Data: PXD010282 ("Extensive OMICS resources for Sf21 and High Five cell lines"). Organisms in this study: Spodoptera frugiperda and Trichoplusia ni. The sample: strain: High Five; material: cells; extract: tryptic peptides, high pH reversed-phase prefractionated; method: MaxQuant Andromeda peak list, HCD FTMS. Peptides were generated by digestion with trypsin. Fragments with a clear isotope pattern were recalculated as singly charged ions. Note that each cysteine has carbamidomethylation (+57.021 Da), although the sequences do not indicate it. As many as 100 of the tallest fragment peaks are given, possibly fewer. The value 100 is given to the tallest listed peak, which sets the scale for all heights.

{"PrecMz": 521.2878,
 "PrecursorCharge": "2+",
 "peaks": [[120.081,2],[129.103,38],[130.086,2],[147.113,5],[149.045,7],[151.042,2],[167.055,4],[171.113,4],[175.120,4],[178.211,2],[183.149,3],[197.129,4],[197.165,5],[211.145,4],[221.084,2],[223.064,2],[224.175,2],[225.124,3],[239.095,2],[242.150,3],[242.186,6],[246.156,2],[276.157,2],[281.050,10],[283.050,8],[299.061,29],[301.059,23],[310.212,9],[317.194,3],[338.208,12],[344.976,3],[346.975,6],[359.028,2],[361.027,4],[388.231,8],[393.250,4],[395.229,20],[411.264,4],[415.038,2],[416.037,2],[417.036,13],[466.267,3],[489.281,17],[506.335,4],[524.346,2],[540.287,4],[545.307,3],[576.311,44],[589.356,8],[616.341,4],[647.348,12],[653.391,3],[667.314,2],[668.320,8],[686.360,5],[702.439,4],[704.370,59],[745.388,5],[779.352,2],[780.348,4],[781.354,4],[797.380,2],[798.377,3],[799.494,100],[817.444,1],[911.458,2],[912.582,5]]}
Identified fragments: 175.120 = y1 | 197.129 = a2 | 225.124 = b2 | 242.150 = int IGA | 246.156 = y2 | 310.212 = a3 | 317.194 = y3 | 338.208 = b3 | 388.231 = y4 | 395.229 = b4 | 466.267 = b5 | 489.281 = y5 | 576.311 = y6 | 647.348 = y7 | 686.360 = y8-18 | 704.370 = y8
Best hit: [-17.0265]-QLIGASTAAAR, firm
PTMs: cyclisation to pyroglutamate on the N-terminus | Formula: C44H76N14O15 | Monoisotopic mass: 1040.5615 Da | Mass error: -0.4 ppm | Cleavages seen: 9 of 10 | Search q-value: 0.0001 | Neutral mass: 1040.561 Da | Residues the ladder does not order: Q1-L2